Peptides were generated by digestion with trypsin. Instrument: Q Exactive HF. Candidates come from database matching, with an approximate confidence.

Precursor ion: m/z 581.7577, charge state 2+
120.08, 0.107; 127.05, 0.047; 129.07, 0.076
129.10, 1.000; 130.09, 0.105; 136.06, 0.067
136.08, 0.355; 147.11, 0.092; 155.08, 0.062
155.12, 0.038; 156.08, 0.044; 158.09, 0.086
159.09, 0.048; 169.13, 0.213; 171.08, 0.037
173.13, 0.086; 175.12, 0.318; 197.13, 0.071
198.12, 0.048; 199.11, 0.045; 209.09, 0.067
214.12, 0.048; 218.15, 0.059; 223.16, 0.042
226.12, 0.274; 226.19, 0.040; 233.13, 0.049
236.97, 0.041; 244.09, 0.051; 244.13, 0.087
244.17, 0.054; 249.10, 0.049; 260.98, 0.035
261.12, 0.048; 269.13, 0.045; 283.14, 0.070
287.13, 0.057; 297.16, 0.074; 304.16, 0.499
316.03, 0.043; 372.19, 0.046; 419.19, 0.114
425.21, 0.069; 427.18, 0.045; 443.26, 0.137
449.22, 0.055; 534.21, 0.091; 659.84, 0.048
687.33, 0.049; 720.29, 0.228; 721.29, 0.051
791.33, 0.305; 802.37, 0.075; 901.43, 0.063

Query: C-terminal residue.
That is arginine (R).

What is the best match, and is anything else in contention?
AGDKAWDDER
Match confidence: confident, 99%

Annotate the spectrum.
{"304.16": "y2", "175.12": "y1", "791.33": "y6", "720.29": "y5", "419.19": "y3", "534.21": "y4", "158.09": "y1-NH3", "129.07": "b2", "425.21": "b5-H2O", "287.13": "y2-NH3", "244.09": "b3", "159.09": "W immonium", "372.19": "b4"}

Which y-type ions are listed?
y1, y2, y3, y4, y5 and y6.

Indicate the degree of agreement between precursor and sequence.
Expected m/z 581.7598; deviation -3.6 ppm.

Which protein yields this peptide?
Uncharacterized protein C16A3.08c (Aud_003385, A0A8E0QPE2, Aspergillus udagawae), residues 137 to 146; it is shared, with other genes numbering 4.

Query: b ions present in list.
b2, b3 and b4.